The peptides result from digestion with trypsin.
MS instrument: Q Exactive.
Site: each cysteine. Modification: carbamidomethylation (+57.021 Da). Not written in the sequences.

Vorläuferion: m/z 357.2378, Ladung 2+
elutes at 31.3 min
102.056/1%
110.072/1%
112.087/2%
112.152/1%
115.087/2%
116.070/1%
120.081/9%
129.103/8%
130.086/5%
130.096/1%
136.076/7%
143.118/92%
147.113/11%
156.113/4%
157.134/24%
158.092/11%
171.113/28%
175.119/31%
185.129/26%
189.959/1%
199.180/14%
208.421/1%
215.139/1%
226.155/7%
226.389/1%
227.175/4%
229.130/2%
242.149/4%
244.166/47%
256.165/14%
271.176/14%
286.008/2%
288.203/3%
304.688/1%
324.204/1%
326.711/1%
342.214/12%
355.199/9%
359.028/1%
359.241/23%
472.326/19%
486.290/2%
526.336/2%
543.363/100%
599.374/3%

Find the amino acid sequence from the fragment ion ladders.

Precursor m/z 357.2378 at 2+ works out to 712.461 Da neutral mass.

y ions in order from the C-terminus, measured from water plus a proton (19.018):
y1 175.119: +156.101 = R
y2 288.203: +113.084 = L/I
y3 359.241: +71.038 = A
y4 472.326: +113.085 = L/I
y5 543.363: +71.037 = A
Intact peptide (MH+) less the final y ion: 170.11 = a mass that would fit A + V, or G + L/I

b ions in order from the N-terminus, measured from a proton (1.007):
b2 171.113: +170.106 = a mass that would fit A + V, or G + L/I
b3 242.149: +71.036 = A

These steps get as far as <170.106>ALALR, leaving the gaps open. Each L may be isoleucine.

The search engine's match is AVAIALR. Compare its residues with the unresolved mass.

AV weighs 170.106, for the gap of 170.106.
Peptide mass: 712.460 Da (calculated).

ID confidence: almost certain, 98%
Peaks accounted for:
imm. R-NH3 112.087
a2 143.118
internal AI-CO 157.134
y1-NH3 158.092
b2 171.113
y1 175.119
internal AI 185.129
b3 242.149
internal AIA 256.165
y2-NH3 271.176
y2 288.203
y3-NH3 342.214
y3 359.241
y4 472.326
y5-NH3 526.336
y5 543.363